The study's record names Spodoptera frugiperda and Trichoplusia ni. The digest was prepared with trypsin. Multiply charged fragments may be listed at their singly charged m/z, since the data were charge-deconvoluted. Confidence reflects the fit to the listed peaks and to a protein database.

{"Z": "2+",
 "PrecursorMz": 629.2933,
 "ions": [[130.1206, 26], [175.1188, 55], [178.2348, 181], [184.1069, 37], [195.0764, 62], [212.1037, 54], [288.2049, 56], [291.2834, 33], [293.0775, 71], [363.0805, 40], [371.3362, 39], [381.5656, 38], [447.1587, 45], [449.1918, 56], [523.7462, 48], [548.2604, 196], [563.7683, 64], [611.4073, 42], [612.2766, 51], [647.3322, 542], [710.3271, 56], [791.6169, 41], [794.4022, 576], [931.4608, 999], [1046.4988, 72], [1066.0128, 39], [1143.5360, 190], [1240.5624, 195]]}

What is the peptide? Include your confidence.
NPDHFVVC[+57.0215]NR, 99%

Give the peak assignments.
175.1188 y1; 449.1918 y3; 548.2604 y4; 647.3322 y5; 794.4022 y6; 931.4608 y7; 1046.4988 y8; 523.7462 y8(2+); 1143.5360 y9; 212.1037 b2; 710.3271 b6; 563.7683 y9-NH3(2+); 195.0764 b2-NH3; 447.1587 b4-NH3; 184.1069 a2